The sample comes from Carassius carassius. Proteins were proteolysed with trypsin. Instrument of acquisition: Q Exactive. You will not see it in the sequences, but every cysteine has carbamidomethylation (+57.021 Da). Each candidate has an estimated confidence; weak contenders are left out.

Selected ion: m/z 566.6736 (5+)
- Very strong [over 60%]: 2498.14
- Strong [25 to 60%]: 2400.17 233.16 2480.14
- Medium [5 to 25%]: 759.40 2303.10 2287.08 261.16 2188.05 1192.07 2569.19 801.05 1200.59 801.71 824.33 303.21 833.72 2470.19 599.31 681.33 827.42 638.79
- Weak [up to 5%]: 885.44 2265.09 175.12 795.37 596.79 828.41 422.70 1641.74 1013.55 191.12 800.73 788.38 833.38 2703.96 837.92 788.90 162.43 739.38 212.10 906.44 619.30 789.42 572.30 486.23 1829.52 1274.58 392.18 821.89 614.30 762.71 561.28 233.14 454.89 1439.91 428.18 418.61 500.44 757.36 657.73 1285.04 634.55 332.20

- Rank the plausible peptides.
  IFAPNTDQMHVVDHLKGS(+79.97)PTEEKR
Chance of being right: 99%
Could also be: none

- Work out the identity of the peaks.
  2498.14 = y21, 2400.17 = y21-H3PO4, 233.16 = a2, 2480.14 = y21-H2O, 759.40 = y6, 2303.10 = y20-H3PO4, 2287.08 = y19, 261.16 = b2, 2569.19 = y22, 801.05 = y20³⁺, 1200.59 = y21-H3PO4²⁺, 303.21 = y2, 833.72 = y21³⁺ 13C, 681.33 = y11²⁺, 885.44 = y8-H3PO4, 175.12 = y1, 828.41 = y7-H3PO4, 1013.55 = y9-H3PO4, 788.38 = y13²⁺, 833.38 = y21³⁺, 837.92 = y14²⁺, 739.38 = y13-H3PO4²⁺, 212.10 = int PN, 906.44 = y15²⁺, 428.18 = int PNTD, 500.44 = y21⁵⁺, 332.20 = b3